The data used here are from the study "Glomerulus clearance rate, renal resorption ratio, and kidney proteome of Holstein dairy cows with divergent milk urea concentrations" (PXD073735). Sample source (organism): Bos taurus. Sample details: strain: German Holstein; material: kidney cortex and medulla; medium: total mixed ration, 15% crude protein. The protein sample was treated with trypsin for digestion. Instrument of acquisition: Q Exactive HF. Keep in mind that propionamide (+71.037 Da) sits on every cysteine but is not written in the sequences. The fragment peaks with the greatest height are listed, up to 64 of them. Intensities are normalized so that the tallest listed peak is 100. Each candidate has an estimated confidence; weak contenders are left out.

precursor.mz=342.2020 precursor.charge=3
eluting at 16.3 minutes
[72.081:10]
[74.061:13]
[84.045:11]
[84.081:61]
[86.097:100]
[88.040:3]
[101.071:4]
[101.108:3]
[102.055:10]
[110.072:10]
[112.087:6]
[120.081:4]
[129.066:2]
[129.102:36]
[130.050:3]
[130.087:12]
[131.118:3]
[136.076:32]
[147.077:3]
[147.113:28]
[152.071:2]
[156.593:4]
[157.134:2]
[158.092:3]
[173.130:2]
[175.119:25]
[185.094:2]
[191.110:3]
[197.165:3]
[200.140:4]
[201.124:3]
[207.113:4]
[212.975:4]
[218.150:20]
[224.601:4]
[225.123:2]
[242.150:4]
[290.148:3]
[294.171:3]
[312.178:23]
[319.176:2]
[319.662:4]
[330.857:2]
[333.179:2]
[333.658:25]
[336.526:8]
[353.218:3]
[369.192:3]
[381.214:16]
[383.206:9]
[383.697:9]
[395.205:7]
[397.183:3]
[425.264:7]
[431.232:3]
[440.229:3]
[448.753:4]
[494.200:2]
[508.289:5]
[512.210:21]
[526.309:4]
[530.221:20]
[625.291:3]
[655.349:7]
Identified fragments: 86.097 (immonium L/I) | 84.081 (immonium K-NH3) | 175.119 (y1+) | 312.178 (y2+) | 74.061 (immonium T) | 84.045 (immonium E-H2O) | 110.072 (immonium H) | 102.055 (immonium E) | 383.697 (y6-NH3++) | 383.206 (y6-H2O++) | 336.526 (p-NH3+++) | 655.349 (y5+) | 425.264 (y3+) | 112.087 (immonium R-NH3) | 526.309 (y4+) | 319.662 (y5-NH3++) | 156.593 (y2++) | 101.071 (immonium Q) | 448.753 (y7++) | 353.218 (b3-NH3+) | 158.092 (y1-NH3+) | 101.108 (a1+) | 319.176 (y5-H2O++)
Call: KLQETLHR
Match confidence: confident
PTMs: none; Molecular formula: C44H77N15O13; Bonds covered: 6 of 7; Protein's organism: Bos taurus